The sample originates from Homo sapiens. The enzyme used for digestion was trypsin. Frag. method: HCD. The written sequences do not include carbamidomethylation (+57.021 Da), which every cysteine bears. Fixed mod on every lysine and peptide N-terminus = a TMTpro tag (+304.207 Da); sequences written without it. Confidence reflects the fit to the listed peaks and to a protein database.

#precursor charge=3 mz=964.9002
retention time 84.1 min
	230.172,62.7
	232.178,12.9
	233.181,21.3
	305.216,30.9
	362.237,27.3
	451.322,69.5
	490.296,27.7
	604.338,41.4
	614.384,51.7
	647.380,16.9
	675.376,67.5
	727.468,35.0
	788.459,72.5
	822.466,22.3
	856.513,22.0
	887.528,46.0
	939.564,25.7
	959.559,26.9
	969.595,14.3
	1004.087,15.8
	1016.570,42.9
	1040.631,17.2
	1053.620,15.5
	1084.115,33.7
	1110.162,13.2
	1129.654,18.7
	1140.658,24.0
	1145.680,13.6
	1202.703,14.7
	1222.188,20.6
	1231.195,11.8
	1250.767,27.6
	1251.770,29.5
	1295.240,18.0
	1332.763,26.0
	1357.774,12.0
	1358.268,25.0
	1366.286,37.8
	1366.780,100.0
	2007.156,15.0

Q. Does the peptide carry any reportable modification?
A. Modifications to report: none.

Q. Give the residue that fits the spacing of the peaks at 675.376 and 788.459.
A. Subtraction gives 113.083, which matches the residue mass of leucine or isoleucine (L/I) (113.084).

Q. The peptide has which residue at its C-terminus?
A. That is lysine (K).

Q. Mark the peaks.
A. 451.322 is y1 +K; 614.384 is y2 +Y; 727.468 is y3 +L; 856.513 is y4 +E; 969.595 is y5 +L; 1040.631 is y6 +A; 1250.767 is y8 +PI; 362.237 is b1 +G; 490.296 is b2 +Q; 604.338 is b3 +N; 675.376 is b4 +A; 788.459 is b5 +L; 887.528 is b6 +V; 1016.570 is b7 +E; 1129.654 is b8 +L; 647.380 is a4; 305.216 is tag ion; 1251.770 is y8 isotope

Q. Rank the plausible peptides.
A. {"GQNALVELQTQRPIALELYK": "99%"}

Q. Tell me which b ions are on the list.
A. b1, b2, b3, b4, b5, b6, b7 and b8.

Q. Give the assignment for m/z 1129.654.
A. The ion observed at m/z 1129.654 is b8. It represents the first 8 residues (GQNALVEL), charge 1+.